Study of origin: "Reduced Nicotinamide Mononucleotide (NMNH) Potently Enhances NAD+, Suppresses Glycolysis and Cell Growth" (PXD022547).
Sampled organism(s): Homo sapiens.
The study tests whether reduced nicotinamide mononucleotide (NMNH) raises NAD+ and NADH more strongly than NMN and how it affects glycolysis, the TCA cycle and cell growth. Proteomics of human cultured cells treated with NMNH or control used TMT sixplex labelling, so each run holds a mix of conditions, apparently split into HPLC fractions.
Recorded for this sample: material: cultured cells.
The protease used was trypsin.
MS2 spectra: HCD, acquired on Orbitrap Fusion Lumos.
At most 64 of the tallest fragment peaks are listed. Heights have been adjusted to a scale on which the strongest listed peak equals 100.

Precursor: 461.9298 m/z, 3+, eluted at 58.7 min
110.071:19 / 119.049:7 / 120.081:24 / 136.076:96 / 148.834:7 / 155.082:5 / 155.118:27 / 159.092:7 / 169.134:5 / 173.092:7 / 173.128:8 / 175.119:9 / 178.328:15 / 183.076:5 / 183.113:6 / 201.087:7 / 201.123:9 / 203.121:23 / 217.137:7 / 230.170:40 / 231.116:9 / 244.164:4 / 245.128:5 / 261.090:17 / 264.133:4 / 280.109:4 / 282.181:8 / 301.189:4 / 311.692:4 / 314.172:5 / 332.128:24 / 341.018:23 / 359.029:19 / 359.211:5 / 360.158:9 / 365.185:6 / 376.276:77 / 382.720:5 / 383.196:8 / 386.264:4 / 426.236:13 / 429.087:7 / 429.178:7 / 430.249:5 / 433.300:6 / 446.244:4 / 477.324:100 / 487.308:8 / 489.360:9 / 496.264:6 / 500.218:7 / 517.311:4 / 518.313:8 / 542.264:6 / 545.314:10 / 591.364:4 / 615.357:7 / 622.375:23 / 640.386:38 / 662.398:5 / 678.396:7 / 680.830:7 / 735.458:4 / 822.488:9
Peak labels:
477.324,y2
136.076,immonium Y
376.276,y1
230.170,intact tag
640.386,y3
332.128,internal MEA
203.121,a2
622.375,y3-H2O
261.090,internal ME
822.488,y5-H2O
201.123,internal LS
231.116,b2
360.158,b3
173.128,internal LS-CO
201.087,internal EA
173.092,internal EA-CO
183.113,internal LS-H2O
314.172,internal EAL
183.076,internal EA-H2O
735.458,y4-H2O
311.692,y3-H2O^2
Proposed peptide: VMEALSLYTK[TMT6plex]
Estimated probability: 0.98
Alternative assignments: none found
Modified residues: a TMT 6/10/11-plex tag on K10; Monoisotopic mass: 1382.7682 Da; Precursor error: -0.5 ppm; Backbone bonds with an ion: 5 of 9; Protein's organism: Homo sapiens; Precursor neutral mass: 1382.768 Da; Order not fixed by the main ion series: V1-M2, A4-L7